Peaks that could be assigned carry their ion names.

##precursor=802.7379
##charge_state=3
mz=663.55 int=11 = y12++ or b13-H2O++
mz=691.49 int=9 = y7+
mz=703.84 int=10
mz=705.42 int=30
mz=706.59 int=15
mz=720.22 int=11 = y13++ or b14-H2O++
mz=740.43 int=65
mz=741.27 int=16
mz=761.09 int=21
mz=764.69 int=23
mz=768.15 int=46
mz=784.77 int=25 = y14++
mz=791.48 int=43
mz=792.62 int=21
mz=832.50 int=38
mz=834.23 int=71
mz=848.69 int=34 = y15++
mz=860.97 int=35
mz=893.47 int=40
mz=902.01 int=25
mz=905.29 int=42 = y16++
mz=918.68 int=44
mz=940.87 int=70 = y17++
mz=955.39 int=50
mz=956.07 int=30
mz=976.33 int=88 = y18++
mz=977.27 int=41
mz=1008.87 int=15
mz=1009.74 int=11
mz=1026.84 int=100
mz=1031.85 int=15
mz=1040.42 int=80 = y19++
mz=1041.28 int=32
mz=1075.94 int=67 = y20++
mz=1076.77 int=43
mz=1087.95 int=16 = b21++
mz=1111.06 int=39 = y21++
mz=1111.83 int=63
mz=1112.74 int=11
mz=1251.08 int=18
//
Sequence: GQAAQAALQELFDIQMPGHAPGR (prob. 99%)
Modified residues: none; Calculated monoisotopic mass: 2405.1910 Da; Mass error: +0.4 ppm; Intensity explained: 34%; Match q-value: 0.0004; Source protein: Double-stranded RNA-specific editase B2 (ADARB2, Q9NS39); Location: 329-351; Taxon: Homo sapiens; Neutral mass: 2405.192 Da

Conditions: The study's record names Homo sapiens and Mus musculus. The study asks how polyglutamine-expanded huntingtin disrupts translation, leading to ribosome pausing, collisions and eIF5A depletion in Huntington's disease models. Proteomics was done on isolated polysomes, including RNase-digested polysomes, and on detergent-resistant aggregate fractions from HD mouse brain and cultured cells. Recorded for this sample: method: CID, ion trap MS/MS peak list (MaxQuant). Protease used: trypsin. Fragment m/z values are accurate only to about 0.5.